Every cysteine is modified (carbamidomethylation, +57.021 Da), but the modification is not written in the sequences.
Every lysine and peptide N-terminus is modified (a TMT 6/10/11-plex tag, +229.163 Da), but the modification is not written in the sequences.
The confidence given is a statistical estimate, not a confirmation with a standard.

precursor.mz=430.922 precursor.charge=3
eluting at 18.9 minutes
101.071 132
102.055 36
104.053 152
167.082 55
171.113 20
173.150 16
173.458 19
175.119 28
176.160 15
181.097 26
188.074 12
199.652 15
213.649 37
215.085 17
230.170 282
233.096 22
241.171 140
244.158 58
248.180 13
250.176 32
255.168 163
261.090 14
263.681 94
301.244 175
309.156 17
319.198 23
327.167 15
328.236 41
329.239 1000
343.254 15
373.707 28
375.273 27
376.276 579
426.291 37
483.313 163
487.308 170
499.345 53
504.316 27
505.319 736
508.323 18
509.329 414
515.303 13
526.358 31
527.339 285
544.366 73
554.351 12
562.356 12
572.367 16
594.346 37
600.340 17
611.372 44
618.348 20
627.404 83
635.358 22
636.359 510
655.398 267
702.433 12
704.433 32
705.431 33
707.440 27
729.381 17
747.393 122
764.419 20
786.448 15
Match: VPTQMEK [confident]
Modified residues: only the fixed ones
Formula: C51[13C]8H101N11[15N]2O16S
Share of listed intensity explained: 79%
Backbone bonds with an ion: 6 of 6
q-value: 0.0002
Taxon: Homo sapiens
Measured neutral mass: 1289.744 Da
Order taken from the database: none
What each peak is: immonium Q at 101.071; immonium E at 102.055; immonium M at 104.053; intact tag at 230.170; int. ME-28 at 233.096; y2-18^2 at 244.158; int. ME at 261.090; a1 at 301.244; int. PTQ-18 at 309.156; int. PTQ at 327.167; b1 at 329.239; y4-18^2 at 373.707; y1 at 376.276; b2 at 426.291; y2-18 at 487.308; a3 at 499.345; y2 at 505.319; b3-18 at 509.329; b3 at 527.339; y3-18 at 618.348; a4 at 627.404; y3 at 636.359; b4 at 655.398; y4-17 at 747.393; y4 at 764.419

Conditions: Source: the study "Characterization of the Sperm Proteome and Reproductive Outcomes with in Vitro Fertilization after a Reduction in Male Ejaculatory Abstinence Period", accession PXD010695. The sample is from Homo sapiens. Experimental condition: material: sperm from semen; clinical group: normal. Proteins were digested with trypsin. MS/MS on Orbitrap Fusion, fragmentation by HCD.